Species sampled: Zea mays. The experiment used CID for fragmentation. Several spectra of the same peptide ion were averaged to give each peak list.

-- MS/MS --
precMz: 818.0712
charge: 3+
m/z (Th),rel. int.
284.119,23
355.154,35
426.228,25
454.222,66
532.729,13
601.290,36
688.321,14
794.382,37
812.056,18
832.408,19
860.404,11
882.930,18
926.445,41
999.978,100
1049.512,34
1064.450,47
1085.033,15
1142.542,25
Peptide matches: {"APDAVFSTAVTSLKPEDAFDTNR": "90%"}
Modified residues: none
Elemental formula: C107H166N28O38
Monoisotopic mass: 2451.1918 Da
Backbone bonds with an ion: 10 of 22
From protein: 3-deoxy-manno-octulosonate cytidylyltransferase (KDSB, Q9M4G3)
Location: 169-191
Species: Zea mays
Stretches of unproven order: V10-K14, P15-R23
Assigned peaks:
ion	m/z
b3	284.119
b4	355.154
a5	426.228
b5	454.222
y9++	532.729
b6	601.290
b7	688.321
y22+++	794.382
parent-H2O+++	812.056
y15++	832.408
b9	860.404
y16++	882.930
y17++	926.445
y18++	999.978
y19++	1049.512
y9	1064.450
y20++	1085.033
y21++	1142.542